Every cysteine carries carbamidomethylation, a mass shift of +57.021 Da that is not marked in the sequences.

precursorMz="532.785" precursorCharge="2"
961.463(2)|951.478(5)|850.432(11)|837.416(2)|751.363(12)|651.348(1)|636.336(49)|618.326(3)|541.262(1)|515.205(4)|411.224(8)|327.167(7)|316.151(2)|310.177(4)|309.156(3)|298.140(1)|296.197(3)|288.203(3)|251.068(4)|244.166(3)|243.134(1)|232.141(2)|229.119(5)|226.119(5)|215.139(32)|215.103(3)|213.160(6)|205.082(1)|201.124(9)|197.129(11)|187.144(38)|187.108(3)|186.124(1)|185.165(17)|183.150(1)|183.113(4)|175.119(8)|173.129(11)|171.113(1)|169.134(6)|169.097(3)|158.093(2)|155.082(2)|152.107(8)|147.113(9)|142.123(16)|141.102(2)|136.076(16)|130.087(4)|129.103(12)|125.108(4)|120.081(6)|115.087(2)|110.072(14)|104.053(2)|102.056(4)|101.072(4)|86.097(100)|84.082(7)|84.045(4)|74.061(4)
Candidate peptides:
#1 LTVDPQTYK [0.99]
Mods: none
Formula: C48H77N11O16
Monoisotopic mass: 1063.5550 Da
Order not fixed by the main ion series: P5-Q6
Fragment assignments:
  147.113 y1 +K
  310.177 y2 +Y
  411.224 y3 +T
  636.336 y5 +PQ
  751.363 y6 +D
  850.432 y7 +V
  951.478 y8 +T
  215.139 b2 +LT
  129.103 y1-H2O
  130.087 y1-NH3
  618.326 y5-H2O
  197.129 b2-H2O
  296.197 b3-H2O
  187.144 a2
  173.129 int TV-CO
  183.113 int TV-H2O
  187.108 int VD-CO
  201.124 int TV
  215.103 int VD
  226.119 int PQ
  298.140 int TVD-H2O
  309.156 int PQT-H2O
  316.151 int TVD
  327.167 int PQT
  74.061 immonium T
  84.045 immonium Q-NH3
  84.082 immonium K-NH3
  86.097 immonium L/I
  101.072 immonium Q
  136.076 immonium Y

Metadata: The digestion used trypsin. Data acquired on Q Exactive.